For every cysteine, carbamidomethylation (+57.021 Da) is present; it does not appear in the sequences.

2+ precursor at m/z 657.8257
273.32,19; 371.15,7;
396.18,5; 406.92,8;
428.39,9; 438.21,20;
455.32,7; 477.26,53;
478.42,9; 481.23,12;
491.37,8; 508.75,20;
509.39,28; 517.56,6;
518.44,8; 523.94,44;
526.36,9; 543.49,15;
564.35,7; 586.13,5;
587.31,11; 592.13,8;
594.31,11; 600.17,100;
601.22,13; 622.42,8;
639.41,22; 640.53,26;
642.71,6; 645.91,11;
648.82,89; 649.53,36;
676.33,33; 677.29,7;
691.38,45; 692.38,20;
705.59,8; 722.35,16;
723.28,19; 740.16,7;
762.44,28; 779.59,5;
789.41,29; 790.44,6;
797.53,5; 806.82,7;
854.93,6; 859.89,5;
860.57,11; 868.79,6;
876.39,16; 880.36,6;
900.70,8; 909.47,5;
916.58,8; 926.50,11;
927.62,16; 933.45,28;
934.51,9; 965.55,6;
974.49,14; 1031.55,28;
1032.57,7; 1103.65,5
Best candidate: IGLGNALTGFGS[+79.9663]K (prob. 99%)
Modified residues: phosphorylation on S12
Formula: C55H92N15O20P
Precursor error: -0.9 ppm
Residues the ladder does not order: I1-L3, T8-G9, G11-K13
Fragment assignments: y3-H3PO4 (273.32); y3 (371.15); b5-NH3 (438.21); b5 (455.32); y5-H3PO4 (477.26); y5-H3PO4 isotope (478.42); b6-NH3 (509.39); y11-H3PO4 2+ (523.94); b6 (526.36); b7-NH3 (622.42); b7 (639.41); parent-H2O 2+ (648.82); y6 (676.33); y6 isotope (677.29); y7-H3PO4 (691.38); y7-H3PO4 isotope (692.38); y8-H3PO4 (762.44); b9-H2O (779.59); y7 (789.41); y7 isotope (790.44); b9 (797.53); y8 (860.57); a10 (916.58); b10-H2O (926.50); b10-NH3 (927.62); y10-H3PO4 (933.45); y10-H3PO4 isotope (934.51); y9 (974.49); y10 (1031.55); y10 isotope (1032.57); y12-H3PO4 (1103.65)

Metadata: The sample: organism: Chlamydomonas reinhardtii; material: cells; genotype: tar1-1 mutant; medium: photoautotrophic, nitrogen-deficient, air with 5% CO2. Protease for the digest: trypsin. Instrument = LTQ Orbitrap. Fragment masses are of low resolution, good to about 0.5 m/z.